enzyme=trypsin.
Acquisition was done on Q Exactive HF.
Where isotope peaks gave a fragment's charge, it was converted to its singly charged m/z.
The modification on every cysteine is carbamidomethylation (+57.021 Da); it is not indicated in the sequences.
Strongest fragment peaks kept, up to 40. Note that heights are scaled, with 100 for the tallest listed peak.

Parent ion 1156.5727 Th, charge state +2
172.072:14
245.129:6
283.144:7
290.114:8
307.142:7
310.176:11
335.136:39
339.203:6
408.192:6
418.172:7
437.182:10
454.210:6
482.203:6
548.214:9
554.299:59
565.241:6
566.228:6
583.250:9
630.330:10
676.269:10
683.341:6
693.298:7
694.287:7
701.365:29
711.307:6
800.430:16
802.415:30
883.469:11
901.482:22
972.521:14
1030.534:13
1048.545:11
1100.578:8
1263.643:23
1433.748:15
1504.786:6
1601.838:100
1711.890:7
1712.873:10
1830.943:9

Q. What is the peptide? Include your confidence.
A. GNYFTQPAGIYQAVTFPFYK [99%]

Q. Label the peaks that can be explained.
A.
y14	1601.838
y4	554.299
b3	335.136
y6	802.415
y5	701.365
y10	1263.643
y7	901.482
y12	1433.748
b2	172.072
y8	972.521
y7-H2O	883.469
y2	310.176
int. PAGIYQ	630.330
y15-NH3	1712.873
b5	583.250
y16	1830.943
y9	1100.578
b6-NH3	694.287
y15-H2O	1711.890
b6-H2O	693.298
a3	307.142
b4	482.203
b5-NH3	566.228
int. PFY	408.192
b6	711.307
int. FP	245.129
int. PAGI	339.203
b5-H2O	565.241
a4	454.210
y13	1504.786

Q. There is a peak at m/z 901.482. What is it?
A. You are looking at y7 at m/z 901.482, which corresponds to the last 7 residues (VTFPFYK), charge 1+.

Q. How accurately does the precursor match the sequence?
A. Calculated m/z 1156.5730 implies an error of -0.2 ppm.

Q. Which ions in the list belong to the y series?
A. y2, y4, y5, y6, y7, y8, y9, y10, y12, y13, y14 and y16.